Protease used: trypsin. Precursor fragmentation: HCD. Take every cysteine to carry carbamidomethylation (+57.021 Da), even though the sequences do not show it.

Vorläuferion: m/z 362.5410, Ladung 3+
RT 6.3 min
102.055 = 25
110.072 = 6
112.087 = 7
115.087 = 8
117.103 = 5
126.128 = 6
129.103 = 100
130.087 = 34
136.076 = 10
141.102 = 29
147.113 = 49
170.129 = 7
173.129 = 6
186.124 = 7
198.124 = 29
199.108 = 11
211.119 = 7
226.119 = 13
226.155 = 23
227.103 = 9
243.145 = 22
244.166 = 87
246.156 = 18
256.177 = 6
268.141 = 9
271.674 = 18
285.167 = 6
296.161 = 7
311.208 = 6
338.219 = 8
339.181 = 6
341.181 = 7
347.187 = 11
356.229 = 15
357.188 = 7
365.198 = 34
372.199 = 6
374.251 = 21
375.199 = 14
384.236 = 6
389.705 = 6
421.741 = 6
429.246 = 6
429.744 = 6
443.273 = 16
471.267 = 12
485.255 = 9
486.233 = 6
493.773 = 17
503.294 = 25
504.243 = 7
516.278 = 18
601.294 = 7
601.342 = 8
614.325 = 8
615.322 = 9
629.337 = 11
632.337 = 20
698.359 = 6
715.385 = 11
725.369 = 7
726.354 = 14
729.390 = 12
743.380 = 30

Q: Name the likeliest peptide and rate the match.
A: {"VQRSVSANPK": "almost certain, 99%"}

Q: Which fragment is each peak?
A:
Imm-R-NH3: 112.087
y1-H2O: 129.103
y1-NH3: 130.087
y1: 147.113
y2-H2O: 226.155
y2: 244.166
y3-NH3: 341.181
int QRS: 372.199
b3: 384.236
y4: 429.246
y8²⁺: 429.744
a4: 443.273
b4: 471.267
y9-NH3²⁺: 485.255
y9²⁺: 493.773
y5: 516.278

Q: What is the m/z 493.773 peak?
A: m/z: 493.773 | Ion: y9²⁺ | Description: the last 9 residues (QRSVSANPK), charge 2+